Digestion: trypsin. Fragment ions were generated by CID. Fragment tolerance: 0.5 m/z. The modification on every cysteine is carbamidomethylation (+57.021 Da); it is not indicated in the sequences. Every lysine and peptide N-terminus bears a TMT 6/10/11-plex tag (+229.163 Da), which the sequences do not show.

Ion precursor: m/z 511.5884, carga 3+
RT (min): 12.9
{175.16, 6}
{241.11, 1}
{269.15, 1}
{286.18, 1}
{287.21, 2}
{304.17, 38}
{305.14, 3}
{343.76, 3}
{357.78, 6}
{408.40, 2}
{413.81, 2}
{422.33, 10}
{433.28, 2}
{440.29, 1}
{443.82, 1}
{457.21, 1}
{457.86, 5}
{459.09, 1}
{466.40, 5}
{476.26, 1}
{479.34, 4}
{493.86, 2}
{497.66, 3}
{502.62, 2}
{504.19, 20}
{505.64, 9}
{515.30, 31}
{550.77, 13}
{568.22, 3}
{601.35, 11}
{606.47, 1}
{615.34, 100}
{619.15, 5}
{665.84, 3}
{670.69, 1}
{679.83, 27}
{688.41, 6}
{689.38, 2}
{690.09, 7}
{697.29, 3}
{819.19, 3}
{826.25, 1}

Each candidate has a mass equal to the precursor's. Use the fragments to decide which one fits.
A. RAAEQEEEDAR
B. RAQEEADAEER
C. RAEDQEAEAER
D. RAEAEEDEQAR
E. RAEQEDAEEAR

(B)

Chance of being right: 99%
Peak annotations:
175.16: y1
304.17: y2
357.78: b4++
422.33: b5++
457.86: b6++
504.19: y4
505.64: precursor-H2O+++
515.30: b7++
550.77: b8++
568.22: b3-NH3
615.34: b9++
619.15: y5
679.83: b10++
690.09: y6
697.29: b4-NH3
819.19: y7